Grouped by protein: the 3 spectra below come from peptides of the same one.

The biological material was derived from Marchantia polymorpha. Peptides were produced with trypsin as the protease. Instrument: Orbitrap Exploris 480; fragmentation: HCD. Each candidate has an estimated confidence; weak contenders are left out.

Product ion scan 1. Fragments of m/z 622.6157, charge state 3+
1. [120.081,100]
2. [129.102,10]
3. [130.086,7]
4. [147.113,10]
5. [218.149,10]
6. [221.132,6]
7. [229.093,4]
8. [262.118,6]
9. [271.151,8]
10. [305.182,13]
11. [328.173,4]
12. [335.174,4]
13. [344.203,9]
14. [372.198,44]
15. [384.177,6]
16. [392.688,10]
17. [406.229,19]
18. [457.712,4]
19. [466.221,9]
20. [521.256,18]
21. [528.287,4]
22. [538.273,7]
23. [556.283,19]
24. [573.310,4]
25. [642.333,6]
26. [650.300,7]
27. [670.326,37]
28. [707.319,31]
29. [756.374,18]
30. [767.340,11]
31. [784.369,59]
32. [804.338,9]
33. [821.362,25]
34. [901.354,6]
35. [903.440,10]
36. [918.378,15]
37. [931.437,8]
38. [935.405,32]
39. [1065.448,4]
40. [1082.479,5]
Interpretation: RNTPSNNFNNGEDTSAK (prob. 0.99)
Ion assignments: immonium F at 120.081; b7 at 784.369; b3 at 372.198; b6 at 670.326; y9 at 935.405; y7 at 707.319; y8 at 821.362; y4 at 406.229; b5 at 556.283; y5 at 521.256; a7 at 756.374; y9-NH3 at 918.378; y3 at 305.182; b7-NH3 at 767.340; y1 at 147.113; y1-H2O at 129.102; a8 at 903.440; b7(2+) at 392.688; y2 at 218.149; y8-NH3 at 804.338; b8(2+) at 466.221; a3 at 344.203; b2 at 271.151; b8 at 931.437; b5-H2O at 538.273; y6 at 650.300; y1-NH3 at 130.086; internal NF at 262.118; a6 at 642.333; b7-NH3(2+) at 384.177; y10 at 1082.479; internal NN at 229.093; y10-NH3 at 1065.448; a5 at 528.287; b8-NH3(2+) at 457.712

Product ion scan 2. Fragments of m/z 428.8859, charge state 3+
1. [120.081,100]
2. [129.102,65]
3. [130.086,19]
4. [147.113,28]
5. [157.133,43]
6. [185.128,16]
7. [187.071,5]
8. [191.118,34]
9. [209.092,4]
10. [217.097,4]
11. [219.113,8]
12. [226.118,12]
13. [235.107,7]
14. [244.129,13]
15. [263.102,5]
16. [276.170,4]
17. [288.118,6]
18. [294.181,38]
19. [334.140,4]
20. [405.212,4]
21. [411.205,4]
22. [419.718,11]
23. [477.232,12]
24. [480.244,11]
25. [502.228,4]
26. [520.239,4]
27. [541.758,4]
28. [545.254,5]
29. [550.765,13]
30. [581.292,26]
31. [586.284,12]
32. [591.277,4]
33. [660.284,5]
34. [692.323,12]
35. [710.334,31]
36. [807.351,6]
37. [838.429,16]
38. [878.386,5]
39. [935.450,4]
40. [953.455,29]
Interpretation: LAFDKETGEFK (prob. 0.99)
Ion assignments: immonium F at 120.081; y1-H2O at 129.102; a2 at 157.133; y2 at 294.181; internal AF-CO at 191.118; y6 at 710.334; y8 at 953.455; y1 at 147.113; y5 at 581.292; y1-NH3 at 130.086; y7 at 838.429; b2 at 185.128; y9(2+) at 550.765; internal DK at 244.129; y10(2+) at 586.284; y6-H2O at 692.323; y8(2+) at 477.232; y7(2+) at 419.718; y4 at 480.244; internal AF at 219.113; internal FD-CO at 235.107; internal ETG at 288.118; internal GE at 187.071; internal FD at 263.102; y7-NH3(2+) at 411.205; y2-H2O at 276.170; internal FDKE at 520.239; internal AFD at 334.140; y8-H2O at 935.450; y9-H2O(2+) at 541.758; y3-H2O at 405.212

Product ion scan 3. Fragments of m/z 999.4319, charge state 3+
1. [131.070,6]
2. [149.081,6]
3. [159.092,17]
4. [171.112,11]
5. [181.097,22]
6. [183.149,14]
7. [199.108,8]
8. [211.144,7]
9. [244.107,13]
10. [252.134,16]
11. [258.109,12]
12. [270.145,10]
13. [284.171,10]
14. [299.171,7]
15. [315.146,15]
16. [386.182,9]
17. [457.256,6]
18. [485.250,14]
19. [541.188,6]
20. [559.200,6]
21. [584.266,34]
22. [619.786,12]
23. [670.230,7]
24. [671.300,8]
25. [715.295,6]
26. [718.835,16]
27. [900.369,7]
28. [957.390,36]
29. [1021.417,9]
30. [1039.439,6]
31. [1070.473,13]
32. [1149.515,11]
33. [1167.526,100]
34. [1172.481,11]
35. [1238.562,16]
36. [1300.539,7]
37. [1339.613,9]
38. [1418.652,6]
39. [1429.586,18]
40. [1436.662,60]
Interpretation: WGAAVEQEEGDQEMPTAPIGNDEEEHK (prob. 0.99)
Ion assignments: y10 at 1167.526; y13 at 1436.662; y8 at 957.390; y10(2+) at 584.266; internal PT-H2O at 181.097; b13 at 1429.586; immonium W at 159.092; y13(2+) at 718.835; y11 at 1238.562; internal PTA-H2O at 252.134; b3 at 315.146; b5 at 485.250; internal PI-CO at 183.149; b2 at 244.107; y9 at 1070.473; internal EQ at 258.109; y11(2+) at 619.786; internal AV at 171.112; y10-H2O at 1149.515; b11 at 1172.481; internal PTA at 270.145; y2 at 284.171; y12 at 1339.613; b4 at 386.182; y5 at 671.300; internal PT at 199.108; b12 at 1300.539; internal PI at 211.144; y7 at 900.369; internal GAAV at 299.171; b10-H2O at 1039.439; y13-H2O at 1418.652; a5 at 457.256

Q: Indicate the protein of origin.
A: Uncharacterized protein (AXG93_4831s1400, A0A176W8N4).

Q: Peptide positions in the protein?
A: WGAAVEQEEGDQEMPTAPIGNDEEEHK (198-224), LAFDKETGEFK (374-384), RNTPSNNFNNGEDTSAK (422-438).

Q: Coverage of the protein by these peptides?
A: They cover 12% of the protein, 55 of its 477 residues.